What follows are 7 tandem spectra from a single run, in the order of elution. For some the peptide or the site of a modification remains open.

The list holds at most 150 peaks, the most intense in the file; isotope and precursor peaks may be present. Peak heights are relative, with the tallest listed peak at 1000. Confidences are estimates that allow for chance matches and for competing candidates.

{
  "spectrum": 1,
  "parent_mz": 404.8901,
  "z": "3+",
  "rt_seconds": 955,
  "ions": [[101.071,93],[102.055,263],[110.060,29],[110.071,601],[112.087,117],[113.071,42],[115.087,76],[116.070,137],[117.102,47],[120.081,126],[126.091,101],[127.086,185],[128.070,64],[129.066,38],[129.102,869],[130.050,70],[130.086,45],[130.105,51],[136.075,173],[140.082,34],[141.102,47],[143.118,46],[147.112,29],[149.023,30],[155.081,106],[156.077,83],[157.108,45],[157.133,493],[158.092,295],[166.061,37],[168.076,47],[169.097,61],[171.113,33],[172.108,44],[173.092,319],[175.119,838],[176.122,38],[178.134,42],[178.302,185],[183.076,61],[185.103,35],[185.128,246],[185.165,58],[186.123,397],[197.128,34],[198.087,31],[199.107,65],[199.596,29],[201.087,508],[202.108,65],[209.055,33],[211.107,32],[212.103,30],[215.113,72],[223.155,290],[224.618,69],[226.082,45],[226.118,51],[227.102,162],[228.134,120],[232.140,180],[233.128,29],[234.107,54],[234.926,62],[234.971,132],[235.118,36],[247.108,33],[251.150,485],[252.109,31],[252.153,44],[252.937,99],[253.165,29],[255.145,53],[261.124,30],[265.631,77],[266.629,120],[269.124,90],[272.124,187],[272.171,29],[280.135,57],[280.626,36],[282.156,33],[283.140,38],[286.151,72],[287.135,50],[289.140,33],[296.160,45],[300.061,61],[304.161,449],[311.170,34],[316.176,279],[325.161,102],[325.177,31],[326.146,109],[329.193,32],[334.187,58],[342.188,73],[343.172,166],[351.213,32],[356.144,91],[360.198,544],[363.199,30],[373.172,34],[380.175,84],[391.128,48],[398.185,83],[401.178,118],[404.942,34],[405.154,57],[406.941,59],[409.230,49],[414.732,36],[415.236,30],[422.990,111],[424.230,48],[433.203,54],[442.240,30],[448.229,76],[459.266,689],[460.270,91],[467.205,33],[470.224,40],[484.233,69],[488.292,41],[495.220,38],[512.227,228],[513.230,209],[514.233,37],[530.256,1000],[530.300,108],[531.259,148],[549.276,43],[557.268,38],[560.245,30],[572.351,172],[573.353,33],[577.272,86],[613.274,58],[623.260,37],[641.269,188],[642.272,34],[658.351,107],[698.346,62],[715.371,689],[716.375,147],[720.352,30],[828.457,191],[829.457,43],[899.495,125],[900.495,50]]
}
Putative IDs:
  LAEALGKPEER [99%]
Monoisotopic mass: 1211.6510 Da
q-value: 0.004
Organism: Scylla paramamosain
Stretches of unproven order: L1-A2
Labelled peaks:
175.119,y1
304.161,y2
433.203,y3
530.256,y4
265.631,y4++
658.351,y5
715.371,y6
828.457,y7
414.732,y7++
899.495,y8
185.128,b2
157.108,y1-H2O
158.092,y1-NH3
286.151,y2-H2O
287.135,y2-NH3
698.346,y6-NH3
296.160,b3-H2O
157.133,a2
272.124,int(AEA)
356.144,int(PEE)
102.055,Imm-E
112.087,Imm-R-NH3
176.122,y1 13C
415.236,y7++ 13C
531.259,y4 13C
716.375,y6 13C
829.457,y7 13C
900.495,y8 13C

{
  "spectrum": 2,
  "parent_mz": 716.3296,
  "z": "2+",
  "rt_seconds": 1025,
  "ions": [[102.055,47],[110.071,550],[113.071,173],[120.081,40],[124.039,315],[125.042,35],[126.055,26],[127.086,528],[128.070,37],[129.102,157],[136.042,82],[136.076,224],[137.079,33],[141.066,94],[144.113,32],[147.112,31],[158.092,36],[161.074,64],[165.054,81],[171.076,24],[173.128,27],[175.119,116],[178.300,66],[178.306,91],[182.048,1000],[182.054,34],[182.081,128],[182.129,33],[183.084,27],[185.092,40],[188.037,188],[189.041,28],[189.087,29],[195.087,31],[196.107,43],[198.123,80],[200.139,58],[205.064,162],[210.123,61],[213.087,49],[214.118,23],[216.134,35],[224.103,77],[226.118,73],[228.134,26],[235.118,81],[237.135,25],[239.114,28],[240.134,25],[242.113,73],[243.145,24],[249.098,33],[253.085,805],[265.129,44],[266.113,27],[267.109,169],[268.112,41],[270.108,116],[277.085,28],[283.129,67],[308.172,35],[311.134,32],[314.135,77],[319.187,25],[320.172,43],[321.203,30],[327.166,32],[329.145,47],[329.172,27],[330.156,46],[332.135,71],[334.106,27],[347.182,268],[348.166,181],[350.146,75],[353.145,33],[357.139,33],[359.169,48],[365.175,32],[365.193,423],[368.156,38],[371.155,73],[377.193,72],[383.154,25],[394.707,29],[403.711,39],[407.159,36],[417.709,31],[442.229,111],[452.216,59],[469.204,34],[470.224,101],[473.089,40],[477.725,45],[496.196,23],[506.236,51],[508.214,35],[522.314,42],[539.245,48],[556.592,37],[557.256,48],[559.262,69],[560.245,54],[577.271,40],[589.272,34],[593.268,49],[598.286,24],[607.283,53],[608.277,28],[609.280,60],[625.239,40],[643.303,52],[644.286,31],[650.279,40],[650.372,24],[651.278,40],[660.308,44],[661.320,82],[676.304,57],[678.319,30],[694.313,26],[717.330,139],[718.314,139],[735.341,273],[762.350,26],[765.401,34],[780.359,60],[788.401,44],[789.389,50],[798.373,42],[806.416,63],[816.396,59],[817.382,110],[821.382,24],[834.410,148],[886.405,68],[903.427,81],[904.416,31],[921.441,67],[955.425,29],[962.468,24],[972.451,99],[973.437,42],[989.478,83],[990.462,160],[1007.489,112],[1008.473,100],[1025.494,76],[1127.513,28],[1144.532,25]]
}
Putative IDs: none found

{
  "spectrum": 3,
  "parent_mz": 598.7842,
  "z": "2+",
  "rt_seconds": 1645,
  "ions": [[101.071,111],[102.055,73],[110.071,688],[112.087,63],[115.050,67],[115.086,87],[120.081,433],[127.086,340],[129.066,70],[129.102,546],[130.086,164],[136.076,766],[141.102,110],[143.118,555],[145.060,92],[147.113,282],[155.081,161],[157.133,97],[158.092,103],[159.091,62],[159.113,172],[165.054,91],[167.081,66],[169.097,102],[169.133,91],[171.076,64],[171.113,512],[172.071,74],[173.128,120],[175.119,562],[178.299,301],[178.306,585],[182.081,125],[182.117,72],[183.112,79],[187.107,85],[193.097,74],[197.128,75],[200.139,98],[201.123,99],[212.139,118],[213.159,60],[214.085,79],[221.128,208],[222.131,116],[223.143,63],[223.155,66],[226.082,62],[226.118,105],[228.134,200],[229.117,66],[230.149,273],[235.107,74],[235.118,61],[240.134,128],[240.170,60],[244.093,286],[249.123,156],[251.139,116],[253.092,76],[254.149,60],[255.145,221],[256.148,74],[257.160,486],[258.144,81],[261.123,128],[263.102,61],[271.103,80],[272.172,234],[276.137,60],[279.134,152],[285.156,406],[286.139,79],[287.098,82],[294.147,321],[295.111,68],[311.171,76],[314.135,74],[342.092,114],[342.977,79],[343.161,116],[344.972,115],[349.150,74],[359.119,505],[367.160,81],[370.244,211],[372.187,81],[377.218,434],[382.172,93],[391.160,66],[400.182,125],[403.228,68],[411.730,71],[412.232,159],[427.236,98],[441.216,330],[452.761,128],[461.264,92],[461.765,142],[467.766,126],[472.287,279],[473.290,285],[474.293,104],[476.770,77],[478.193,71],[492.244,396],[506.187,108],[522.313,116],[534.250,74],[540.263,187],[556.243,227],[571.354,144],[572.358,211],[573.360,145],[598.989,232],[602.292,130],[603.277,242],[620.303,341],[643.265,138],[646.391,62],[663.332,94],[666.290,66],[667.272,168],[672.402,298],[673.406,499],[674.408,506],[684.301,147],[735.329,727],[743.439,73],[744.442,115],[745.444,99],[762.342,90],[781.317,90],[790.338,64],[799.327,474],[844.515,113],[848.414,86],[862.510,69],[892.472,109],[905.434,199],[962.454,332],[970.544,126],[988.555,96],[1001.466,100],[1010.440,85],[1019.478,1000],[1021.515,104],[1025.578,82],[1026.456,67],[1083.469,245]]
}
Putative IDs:
  IGGGIDQDFM[+15.9949]K [99%]
Monoisotopic mass: 1195.5543 Da
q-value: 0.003
Organism: Scylla paramamosain
Stretches of unproven order: none
Labelled peaks:
147.113,y1
294.147,y2
441.216,y3
556.243,y4
684.301,y5
799.327,y6
1026.456,y9
1083.469,y10
171.113,b2
228.134,b3
285.156,b4
129.102,y1-H2O
130.086,y1-NH3
230.149,y2-CH4SO
276.137,y2-H2O
377.218,y3-CH4SO
492.244,y4-CH4SO
620.303,y5-CH4SO
666.290,y5-H2O
667.272,y5-NH3
735.329,y6-CH4SO
781.317,y6-H2O
391.160,y6-H2O++
848.414,y7-CH4SO
905.434,y8-CH4SO
962.454,y9-CH4SO
1019.478,y10-CH4SO
143.118,a2
200.139,a3
257.160,a4
172.071,int(GGG)
286.139,int(GID)
343.161,int(GGID)
359.119,int(DQD)
506.187,int(DQDF)
101.071,Imm-Q
120.081,Imm-F

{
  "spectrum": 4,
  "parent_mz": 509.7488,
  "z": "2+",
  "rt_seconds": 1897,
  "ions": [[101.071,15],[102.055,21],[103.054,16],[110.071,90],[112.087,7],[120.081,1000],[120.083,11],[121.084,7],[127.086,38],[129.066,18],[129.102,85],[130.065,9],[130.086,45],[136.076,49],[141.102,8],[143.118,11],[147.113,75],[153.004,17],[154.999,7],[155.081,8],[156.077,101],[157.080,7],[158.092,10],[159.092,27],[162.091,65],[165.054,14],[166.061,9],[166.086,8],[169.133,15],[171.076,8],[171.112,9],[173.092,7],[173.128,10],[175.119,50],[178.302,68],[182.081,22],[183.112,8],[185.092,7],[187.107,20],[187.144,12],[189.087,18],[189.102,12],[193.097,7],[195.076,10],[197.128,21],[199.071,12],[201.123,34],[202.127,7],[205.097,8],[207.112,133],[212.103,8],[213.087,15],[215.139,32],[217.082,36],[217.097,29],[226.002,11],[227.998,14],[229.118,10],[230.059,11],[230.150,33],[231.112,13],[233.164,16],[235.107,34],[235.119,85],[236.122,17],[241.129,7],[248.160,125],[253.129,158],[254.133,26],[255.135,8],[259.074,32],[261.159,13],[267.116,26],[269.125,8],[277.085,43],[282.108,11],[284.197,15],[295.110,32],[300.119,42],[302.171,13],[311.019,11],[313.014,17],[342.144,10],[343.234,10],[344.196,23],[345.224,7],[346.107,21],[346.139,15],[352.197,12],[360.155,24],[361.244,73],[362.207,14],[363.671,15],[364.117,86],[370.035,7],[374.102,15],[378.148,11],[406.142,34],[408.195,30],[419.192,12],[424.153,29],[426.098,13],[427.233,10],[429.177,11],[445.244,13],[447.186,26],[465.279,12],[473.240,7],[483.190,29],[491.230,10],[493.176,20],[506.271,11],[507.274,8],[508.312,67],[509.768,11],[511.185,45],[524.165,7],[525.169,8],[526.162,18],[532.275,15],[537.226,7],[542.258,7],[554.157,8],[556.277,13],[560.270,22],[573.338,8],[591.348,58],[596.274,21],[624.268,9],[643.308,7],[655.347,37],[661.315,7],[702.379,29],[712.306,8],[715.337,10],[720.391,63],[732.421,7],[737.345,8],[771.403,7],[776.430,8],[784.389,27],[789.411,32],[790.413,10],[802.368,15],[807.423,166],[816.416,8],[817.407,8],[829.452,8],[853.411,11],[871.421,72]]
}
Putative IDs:
  FSEM[+15.9949]FLTK [90%]
Monoisotopic mass: 1017.4841 Da
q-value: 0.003
Organism: Scylla paramamosain
Stretches of unproven order: M4-F5
Labelled peaks:
147.113,y1
248.160,y2
361.244,y3
655.347,y5
784.389,y6
871.421,y7
235.107,b2
129.102,y1-H2O
130.086,y1-NH3
230.150,y2-H2O
343.234,y3-H2O
591.348,y5-CH4SO
720.391,y6-CH4SO
807.423,y7-CH4SO
853.411,y7-H2O
217.097,b2-H2O
346.139,b3-H2O
447.186,b4-CH4SO
493.176,b4-H2O
207.112,a2
187.144,int(LT-CO)
189.087,int(SE-CO)
197.128,int(LT-H2O)
199.071,int(SE-H2O)
215.139,int(LT)
217.082,int(SE)
233.164,int(FL-CO)
259.074,int(EM[+15.9949]-H2O)
261.159,int(FL)
267.116,int(M[+15.9949]F-CO)
277.085,int(EM[+15.9949])
295.110,int(M[+15.9949]F)
344.196,int(FLT-H2O)
346.107,int(SEM[+15.9949]-H2O)
362.207,int(FLT)
364.117,int(SEM[+15.9949])
406.142,int(EM[+15.9949]F-H2O)
408.195,int(M[+15.9949]FL)
424.153,int(EM[+15.9949]F)
511.185,int(SEM[+15.9949]F)
102.055,Imm-E
120.081,Imm-F
121.084,Imm-F 13C

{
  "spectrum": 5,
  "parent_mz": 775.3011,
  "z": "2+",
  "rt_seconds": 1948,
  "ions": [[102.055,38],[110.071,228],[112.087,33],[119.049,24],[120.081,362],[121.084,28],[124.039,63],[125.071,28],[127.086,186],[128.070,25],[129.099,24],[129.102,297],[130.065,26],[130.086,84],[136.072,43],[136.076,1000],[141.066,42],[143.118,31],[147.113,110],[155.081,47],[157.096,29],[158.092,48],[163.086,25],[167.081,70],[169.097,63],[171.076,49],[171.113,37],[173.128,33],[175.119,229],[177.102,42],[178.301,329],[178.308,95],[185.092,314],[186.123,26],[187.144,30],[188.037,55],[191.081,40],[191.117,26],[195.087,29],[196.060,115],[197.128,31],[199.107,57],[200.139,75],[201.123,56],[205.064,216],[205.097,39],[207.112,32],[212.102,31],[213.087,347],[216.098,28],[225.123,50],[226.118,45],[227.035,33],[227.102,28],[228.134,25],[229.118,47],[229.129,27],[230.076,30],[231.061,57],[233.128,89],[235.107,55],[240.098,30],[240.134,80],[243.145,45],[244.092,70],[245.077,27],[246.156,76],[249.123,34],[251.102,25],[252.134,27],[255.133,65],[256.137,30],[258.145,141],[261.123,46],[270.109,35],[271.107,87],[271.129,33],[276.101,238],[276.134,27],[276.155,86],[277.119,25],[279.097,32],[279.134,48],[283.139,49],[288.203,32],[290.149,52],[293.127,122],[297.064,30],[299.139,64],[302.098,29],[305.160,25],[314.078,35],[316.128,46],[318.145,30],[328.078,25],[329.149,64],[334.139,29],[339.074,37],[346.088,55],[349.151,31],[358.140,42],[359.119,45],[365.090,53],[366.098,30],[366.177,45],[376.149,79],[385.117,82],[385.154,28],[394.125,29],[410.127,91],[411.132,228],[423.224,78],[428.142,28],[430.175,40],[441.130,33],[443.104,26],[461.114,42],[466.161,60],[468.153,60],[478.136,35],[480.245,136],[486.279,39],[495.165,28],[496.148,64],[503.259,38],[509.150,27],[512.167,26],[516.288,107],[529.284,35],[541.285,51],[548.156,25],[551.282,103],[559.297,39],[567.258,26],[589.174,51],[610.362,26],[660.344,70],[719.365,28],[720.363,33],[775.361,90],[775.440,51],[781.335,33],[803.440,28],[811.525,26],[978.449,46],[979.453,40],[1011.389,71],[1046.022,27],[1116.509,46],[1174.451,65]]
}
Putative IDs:
  DPYYDDDDAGFEK [99%]
Monoisotopic mass: 1548.5892 Da
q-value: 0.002
Organism: Scylla paramamosain
Stretches of unproven order: D1-P2
Labelled peaks:
147.113,y1
276.155,y2
423.224,y3
480.245,y4
551.282,y5
781.335,y7
1011.389,y9
1174.451,y10
213.087,b2
376.149,b3
129.102,y1-H2O
130.086,y1-NH3
258.145,y2-H2O
358.140,b3-H2O
185.092,a2
244.092,int(DAG)
276.134,int(AGF)
302.098,int(DDA)
316.128,int(GFE-H2O)
334.139,int(GFE)
346.088,int(DDD)
359.119,int(DDAG)
394.125,int(YDD)
461.114,int(DDDD)
509.150,int(YDDD)
102.055,Imm-E
120.081,Imm-F
136.076,Imm-Y
121.084,Imm-F 13C

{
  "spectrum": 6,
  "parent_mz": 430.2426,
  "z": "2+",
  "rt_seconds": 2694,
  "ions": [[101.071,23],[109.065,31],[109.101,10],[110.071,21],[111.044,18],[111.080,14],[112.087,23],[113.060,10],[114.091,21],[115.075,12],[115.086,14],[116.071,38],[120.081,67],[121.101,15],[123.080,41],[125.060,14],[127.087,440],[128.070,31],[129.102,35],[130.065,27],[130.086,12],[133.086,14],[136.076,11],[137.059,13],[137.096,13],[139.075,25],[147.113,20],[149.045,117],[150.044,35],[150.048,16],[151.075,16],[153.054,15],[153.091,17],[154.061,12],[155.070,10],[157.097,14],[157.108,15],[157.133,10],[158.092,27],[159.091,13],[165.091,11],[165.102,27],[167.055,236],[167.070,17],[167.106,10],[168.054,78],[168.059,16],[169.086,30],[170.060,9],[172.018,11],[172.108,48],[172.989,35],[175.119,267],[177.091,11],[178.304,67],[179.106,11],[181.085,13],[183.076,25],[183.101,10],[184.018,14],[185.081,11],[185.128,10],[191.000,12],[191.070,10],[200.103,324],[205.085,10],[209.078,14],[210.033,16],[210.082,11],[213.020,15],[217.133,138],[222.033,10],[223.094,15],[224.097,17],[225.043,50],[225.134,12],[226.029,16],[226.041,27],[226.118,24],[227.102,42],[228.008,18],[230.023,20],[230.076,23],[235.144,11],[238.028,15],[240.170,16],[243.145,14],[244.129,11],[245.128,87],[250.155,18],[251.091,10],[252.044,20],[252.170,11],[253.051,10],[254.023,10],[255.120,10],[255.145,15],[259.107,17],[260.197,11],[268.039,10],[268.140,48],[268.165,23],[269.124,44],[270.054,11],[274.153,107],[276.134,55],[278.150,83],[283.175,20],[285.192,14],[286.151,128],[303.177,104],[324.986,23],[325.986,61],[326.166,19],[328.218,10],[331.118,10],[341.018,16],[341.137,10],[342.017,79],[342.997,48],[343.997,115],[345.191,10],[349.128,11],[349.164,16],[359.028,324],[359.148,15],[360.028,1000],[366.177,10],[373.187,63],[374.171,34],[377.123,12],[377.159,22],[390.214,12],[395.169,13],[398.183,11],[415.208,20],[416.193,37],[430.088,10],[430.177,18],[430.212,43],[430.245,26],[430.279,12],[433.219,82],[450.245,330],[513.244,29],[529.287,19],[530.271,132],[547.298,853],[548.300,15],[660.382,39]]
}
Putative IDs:
  AQIPFAGR [80%]
Labelled peaks:
175.119,y1
303.177,y3
450.245,y4
547.298,y5
274.153,y5++
660.382,y6
200.103,b2
157.108,y1-H2O
158.092,y1-NH3
286.151,y3-NH3
433.219,y4-NH3
530.271,y5-NH3
183.076,b2-NH3
172.108,a2
285.192,a3
430.245,p++
276.134,int(FAG)
373.187,int(PFAG)
101.071,Imm-Q
112.087,Imm-R-NH3
120.081,Imm-F
548.300,y5 13C

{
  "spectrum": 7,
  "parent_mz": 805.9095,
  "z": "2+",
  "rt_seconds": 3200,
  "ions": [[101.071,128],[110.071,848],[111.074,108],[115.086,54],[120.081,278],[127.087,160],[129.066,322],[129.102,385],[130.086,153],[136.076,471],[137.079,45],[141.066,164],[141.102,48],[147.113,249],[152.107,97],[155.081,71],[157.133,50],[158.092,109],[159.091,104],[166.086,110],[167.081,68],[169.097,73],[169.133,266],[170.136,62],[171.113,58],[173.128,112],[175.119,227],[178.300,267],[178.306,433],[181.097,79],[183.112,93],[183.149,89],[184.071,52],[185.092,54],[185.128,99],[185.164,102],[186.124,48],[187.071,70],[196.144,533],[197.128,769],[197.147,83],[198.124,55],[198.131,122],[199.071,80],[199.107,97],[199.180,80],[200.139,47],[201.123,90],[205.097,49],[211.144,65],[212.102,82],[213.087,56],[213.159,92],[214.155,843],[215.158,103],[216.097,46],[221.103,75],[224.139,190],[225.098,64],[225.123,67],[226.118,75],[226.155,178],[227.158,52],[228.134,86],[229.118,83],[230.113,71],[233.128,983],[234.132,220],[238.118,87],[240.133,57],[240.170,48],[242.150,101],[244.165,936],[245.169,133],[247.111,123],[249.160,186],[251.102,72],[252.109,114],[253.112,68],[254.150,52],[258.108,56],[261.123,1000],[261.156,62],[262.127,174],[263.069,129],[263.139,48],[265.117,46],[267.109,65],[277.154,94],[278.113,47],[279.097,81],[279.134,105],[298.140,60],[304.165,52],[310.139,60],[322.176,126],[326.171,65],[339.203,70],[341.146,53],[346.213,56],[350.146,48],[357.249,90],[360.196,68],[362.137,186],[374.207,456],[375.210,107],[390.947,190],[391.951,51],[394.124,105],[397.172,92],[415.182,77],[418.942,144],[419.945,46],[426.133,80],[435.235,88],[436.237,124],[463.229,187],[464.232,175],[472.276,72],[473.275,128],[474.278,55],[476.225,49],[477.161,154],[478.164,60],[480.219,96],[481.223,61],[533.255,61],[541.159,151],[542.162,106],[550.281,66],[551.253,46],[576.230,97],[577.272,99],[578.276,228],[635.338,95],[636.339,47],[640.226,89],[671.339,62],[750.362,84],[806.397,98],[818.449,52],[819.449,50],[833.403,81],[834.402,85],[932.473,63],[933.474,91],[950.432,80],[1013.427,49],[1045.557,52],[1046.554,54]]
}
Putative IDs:
  QLPYIVM[+15.9949]DYDLPK [95%]
Monoisotopic mass: 1609.8062 Da
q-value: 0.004
Organism: Scylla paramamosain
Stretches of unproven order: Q1-L2, Y4-M7
Labelled peaks:
147.113,y1
244.165,y2
357.249,y3
472.276,y4
635.338,y5
750.362,y6
242.150,b2
339.203,b3
129.102,y1-H2O
130.086,y1-NH3
226.155,y2-H2O
833.403,y7-CH4SO
932.473,y8-CH4SO
1045.557,y9-CH4SO
224.139,b2-H2O
225.123,b2-NH3
322.176,b3-NH3
101.071,a1
214.155,a2
326.171,int(DLP)
360.196,int(IVM[+15.9949])
362.137,int(VM[+15.9949]D)
374.207,int(LPY)
394.124,int(DYD)
426.133,int(M[+15.9949]DY)
473.275,int(PYIV)
541.159,int(M[+15.9949]DYD)
136.076,Imm-Y
137.079,Imm-Y 13C
215.158,a2 13C
227.158,y2-H2O 13C
245.169,y2 13C
375.210,int(LPY) 13C
474.278,int(PYIV) 13C
542.162,int(M[+15.9949]DYD) 13C
636.339,y5 13C
834.402,y7-CH4SO 13C
1046.554,y9-CH4SO 13C

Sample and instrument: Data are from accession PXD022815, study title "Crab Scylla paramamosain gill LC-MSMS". Sample from Scylla paramamosain. Digest: trypsin. These are HCD spectra acquired on Orbitrap Fusion Lumos.